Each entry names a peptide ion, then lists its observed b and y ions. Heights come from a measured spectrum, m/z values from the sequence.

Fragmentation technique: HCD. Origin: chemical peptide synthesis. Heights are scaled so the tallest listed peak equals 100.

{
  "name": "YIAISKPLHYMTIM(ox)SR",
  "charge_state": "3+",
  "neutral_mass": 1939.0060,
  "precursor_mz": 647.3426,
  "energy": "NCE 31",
  "mz": [175.119, 262.151, 277.155, 348.192, 409.186, 461.276, 512.303, 522.270, 527.744, 548.308, 584.286, 623.318, 632.812, 676.403, 696.860, 740.376, 754.359, 796.918, 832.437, 888.979, 917.422, 1023.599, 1054.481, 1167.565, 1264.618, 1479.745],
  "intensity": [9, 3, 72, 48, 4, 1, 2, 4, 22, 1, 3, 16, 51, 4, 20, 45, 28, 28, 100, 8, 29, 3, 13, 3, 38, 2],
  "ann": ["y1", "y2", "b2", "b3", "y3", "b4", "b9²⁺", "y4", "y8²⁺", "b5", "y9²⁺", "y5", "y10²⁺", "b6", "y11²⁺", "y12²⁺", "y6", "y13²⁺", "y14²⁺", "y15²⁺", "y7", "b9", "y8", "y9", "y10", "y12"]
}

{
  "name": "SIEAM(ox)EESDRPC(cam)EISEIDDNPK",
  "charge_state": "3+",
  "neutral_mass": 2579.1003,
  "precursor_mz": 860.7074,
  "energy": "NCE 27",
  "mz": [201.123, 244.166, 330.166, 358.208, 401.203, 473.235, 588.262, 701.346, 708.819, 775.809, 786.870, 844.383, 887.899, 917.421, 952.421, 1016.942, 1090.460, 1125.978, 1159.548, 1190.499],
  "intensity": [83, 39, 49, 22, 20, 19, 19, 17, 11, 12, 23, 25, 44, 39, 66, 70, 64, 100, 27, 93],
  "ann": ["b2", "y2", "b3", "y3", "b4", "y4", "y5", "y6", "y12²⁺", "b13²⁺", "y13²⁺", "y14²⁺", "y15²⁺", "y8", "y16²⁺", "y17²⁺", "y18²⁺", "y19²⁺", "y10", "y20²⁺"]
}

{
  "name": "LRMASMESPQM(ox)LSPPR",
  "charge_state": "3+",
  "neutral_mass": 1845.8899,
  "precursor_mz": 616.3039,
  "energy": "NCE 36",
  "mz": [175.119, 201.120, 272.172, 369.224, 456.257, 471.247, 559.302, 569.341, 690.343, 716.376, 819.385, 844.435, 906.417],
  "intensity": [66, 11, 23, 87, 100, 34, 26, 73, 40, 48, 84, 21, 80],
  "ann": ["y1", "b3²⁺", "y2", "y3", "y4", "y8²⁺", "b5", "y5", "b6", "y6", "b7", "y7", "b8"]
}

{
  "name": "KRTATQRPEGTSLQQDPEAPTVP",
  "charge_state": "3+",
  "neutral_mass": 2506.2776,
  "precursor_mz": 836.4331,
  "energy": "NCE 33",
  "mz": [116.071, 215.139, 413.239, 534.799, 657.350, 713.892, 777.921, 841.950, 899.464, 1012.511, 1026.006, 1048.030, 1147.080, 1196.614],
  "intensity": [21, 4, 4, 3, 3, 6, 11, 8, 100, 23, 2, 22, 3, 3],
  "ann": ["y1", "y2", "y4", "b9²⁺", "b12²⁺", "b13²⁺", "b14²⁺", "b15²⁺", "b16²⁺", "b18²⁺", "y19²⁺", "b19²⁺", "b21²⁺", "b22²⁺"]
}

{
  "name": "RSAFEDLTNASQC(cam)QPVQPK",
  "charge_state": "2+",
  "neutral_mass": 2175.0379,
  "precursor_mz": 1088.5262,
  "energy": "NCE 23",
  "mz": [244.166, 372.224, 568.345, 591.289, 706.315, 902.918, 966.947, 966.960, 1034.490, 1071.525, 1105.527, 1470.737, 1608.707, 1804.828, 1932.887, 1932.912],
  "intensity": [100, 24, 63, 21, 98, 24, 56, 56, 22, 33, 26, 58, 65, 26, 59, 59],
  "ann": ["y2", "y3", "y5", "b5", "b6", "b16²⁺", "b17²⁺", "y17²⁺", "b9", "y9", "b10", "y13", "b14", "b16", "b17", "y17"]
}

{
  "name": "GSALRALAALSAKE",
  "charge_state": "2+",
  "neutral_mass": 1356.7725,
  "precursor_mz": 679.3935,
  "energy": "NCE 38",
  "mz": [145.061, 148.060, 216.098, 276.155, 329.182, 335.206, 347.193, 370.724, 406.243, 434.225, 462.785, 485.283, 506.301, 547.309, 556.320, 605.867, 607.367, 618.346, 669.404, 689.383, 740.441, 802.467, 811.478, 873.504, 924.562, 1011.595, 1029.605, 1082.632, 1210.727, 1213.726],
  "intensity": [2, 7, 3, 100, 5, 2, 21, 8, 11, 17, 2, 15, 5, 5, 8, 1, 1, 3, 14, 3, 35, 1, 94, 2, 44, 52, 2, 51, 1, 1],
  "ann": ["b2", "y1", "b3", "y2", "b4", "b7²⁺", "y3", "b8²⁺", "b9²⁺", "y4", "b10²⁺", "b5", "b11²⁺", "y5", "b6", "b13²⁺", "y12²⁺", "y6", "b7", "y7", "b8", "y8", "b9", "y9", "b10", "b11", "y10", "b12", "b13", "y12"]
}

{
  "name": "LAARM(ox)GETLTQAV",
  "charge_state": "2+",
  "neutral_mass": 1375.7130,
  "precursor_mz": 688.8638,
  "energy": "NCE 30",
  "mz": [118.086, 185.128, 189.123, 317.182, 418.230, 423.711, 480.253, 530.776, 594.806, 630.324, 745.366, 846.414, 959.498, 1060.546, 1188.604],
  "intensity": [27, 16, 55, 29, 25, 47, 34, 53, 44, 73, 46, 52, 100, 71, 38],
  "ann": ["y1", "b2", "y2", "y3", "y4", "b8²⁺", "b9²⁺", "b10²⁺", "b11²⁺", "b12²⁺", "b7", "b8", "b9", "b10", "b11"]
}

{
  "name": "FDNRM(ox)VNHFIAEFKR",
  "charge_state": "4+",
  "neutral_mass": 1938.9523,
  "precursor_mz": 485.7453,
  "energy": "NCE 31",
  "mz": [175.119, 225.645, 263.103, 267.127, 303.214, 325.685, 340.645, 349.863, 382.227, 387.877, 390.179, 393.178, 447.200, 450.282, 455.761, 515.730, 524.290, 559.960, 579.325, 589.264, 598.302, 630.846, 645.806, 650.362, 680.282, 681.325, 704.364, 745.846, 763.446, 779.350, 819.380, 893.393, 910.515],
  "intensity": [41, 100, 10, 3, 35, 9, 5, 13, 12, 3, 2, 6, 4, 42, 20, 60, 29, 23, 34, 39, 49, 4, 20, 65, 4, 19, 3, 12, 34, 4, 2, 6, 15],
  "ann": ["y1", "y3²⁺", "b2", "b4²⁺", "y2", "y5²⁺", "b5²⁺", "y8³⁺", "y6²⁺", "y9³⁺", "b6²⁺", "b9³⁺", "b7²⁺", "y3", "y7²⁺", "b8²⁺", "y8²⁺", "y13³⁺", "y4", "b9²⁺", "y14³⁺", "y10²⁺", "b10²⁺", "y5", "b5", "b11²⁺", "y11²⁺", "b12²⁺", "y6", "b6", "b13²⁺", "b7", "y7"]
}

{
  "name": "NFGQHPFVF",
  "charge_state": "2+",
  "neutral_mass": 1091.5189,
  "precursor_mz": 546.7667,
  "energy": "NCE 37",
  "mz": [166.086, 262.119, 265.155, 319.140, 447.199, 509.276, 584.258, 646.335, 828.379, 831.415],
  "intensity": [100, 26, 19, 7, 5, 21, 21, 6, 17, 16],
  "ann": ["y1", "b2", "y2", "b3", "b4", "y4", "b5", "y5", "b7", "y7"]
}